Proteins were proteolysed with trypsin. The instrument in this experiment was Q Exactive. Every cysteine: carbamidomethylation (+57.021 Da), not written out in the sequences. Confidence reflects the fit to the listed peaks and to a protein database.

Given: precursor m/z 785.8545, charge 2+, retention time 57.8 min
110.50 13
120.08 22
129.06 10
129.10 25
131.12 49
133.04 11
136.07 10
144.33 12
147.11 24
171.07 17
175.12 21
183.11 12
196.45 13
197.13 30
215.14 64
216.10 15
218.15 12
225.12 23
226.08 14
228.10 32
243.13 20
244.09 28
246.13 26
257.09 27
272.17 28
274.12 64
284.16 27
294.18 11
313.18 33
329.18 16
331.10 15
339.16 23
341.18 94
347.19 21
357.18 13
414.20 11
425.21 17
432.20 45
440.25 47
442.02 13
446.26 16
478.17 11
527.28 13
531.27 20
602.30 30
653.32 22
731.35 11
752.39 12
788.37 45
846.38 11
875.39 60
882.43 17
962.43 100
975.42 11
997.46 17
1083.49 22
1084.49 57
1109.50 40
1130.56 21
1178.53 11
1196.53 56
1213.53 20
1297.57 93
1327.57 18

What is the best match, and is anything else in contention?
ICTSFSSGEAVCPR
Assignment confidence: 0.99

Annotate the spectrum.
175.12 = y1 +R; 272.17 = y2 +P; 432.20 = y3 +C; 531.27 = y4 +V; 602.30 = y5 +A; 731.35 = y6 +E; 788.37 = y7 +G; 875.39 = y8 +S; 962.43 = y9 +S; 1109.50 = y10 +F; 1196.53 = y11 +S; 1297.57 = y12 +T; 274.12 = b2 +IC; 1178.53 = y11-H2O; 246.13 = a2; 120.08 = F immonium; 133.04 = C(cam) immonium
Likely also present: EINESDEVEVYSR (2+, m/z 784.86): 243.13 = b2; 357.18 = b3; 425.21 = y3; 653.32 = y5; 752.39 = y6; 1083.49 = y9